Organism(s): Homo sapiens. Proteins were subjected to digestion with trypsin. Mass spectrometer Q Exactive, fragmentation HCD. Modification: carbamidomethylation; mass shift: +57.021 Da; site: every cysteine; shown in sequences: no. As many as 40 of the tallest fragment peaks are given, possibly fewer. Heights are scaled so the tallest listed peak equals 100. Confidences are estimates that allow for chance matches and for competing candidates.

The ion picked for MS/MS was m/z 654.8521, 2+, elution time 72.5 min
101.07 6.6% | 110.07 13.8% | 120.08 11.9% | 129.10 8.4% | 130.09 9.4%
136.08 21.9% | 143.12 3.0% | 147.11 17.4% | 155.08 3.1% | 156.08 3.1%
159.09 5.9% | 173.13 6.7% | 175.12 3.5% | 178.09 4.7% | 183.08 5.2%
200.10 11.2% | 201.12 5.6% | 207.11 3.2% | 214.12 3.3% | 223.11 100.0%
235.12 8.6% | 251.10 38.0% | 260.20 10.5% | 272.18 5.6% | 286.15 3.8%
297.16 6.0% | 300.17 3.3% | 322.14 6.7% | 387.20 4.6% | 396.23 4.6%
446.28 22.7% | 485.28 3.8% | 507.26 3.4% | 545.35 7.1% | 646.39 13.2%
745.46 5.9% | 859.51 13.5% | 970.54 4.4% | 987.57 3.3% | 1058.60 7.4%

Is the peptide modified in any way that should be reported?
No, none.

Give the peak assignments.
y1 (147.11) | y2 (260.20) | y3 (446.28) | y4 (545.35) | y5 (646.39) | y6 (745.46) | y7 (859.51) | y8 (987.57) | y9 (1058.60) | b2 (251.10) | b3 (322.14) | y1-H2O (129.10) | y1-NH3 (130.09) | y8-NH3 (970.54) | y8-H2O^2+ (485.28) | a2 (223.11) | int(VT-CO) (173.13) | int(AQ) (200.10) | int(VT) (201.12) | int(NV) (214.12) | int(WI-CO) (272.18) | int(VW) (286.15) | int(WI) (300.17) | int(TVW) (387.20) | immonium Q (101.07) | immonium Y (136.08) | immonium W (159.09)

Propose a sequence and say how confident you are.
SYAQNVTVWIK - 0.99

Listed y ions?
y1, y2, y3, y4, y5, y6, y7, y8 and y9.

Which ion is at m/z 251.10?
m/z: 251.10 | Ion: b2 | Description: the first 2 residues (SY), charge 1+

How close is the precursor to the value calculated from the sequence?
The calculated m/z is 654.8510, so the error is +1.7 ppm.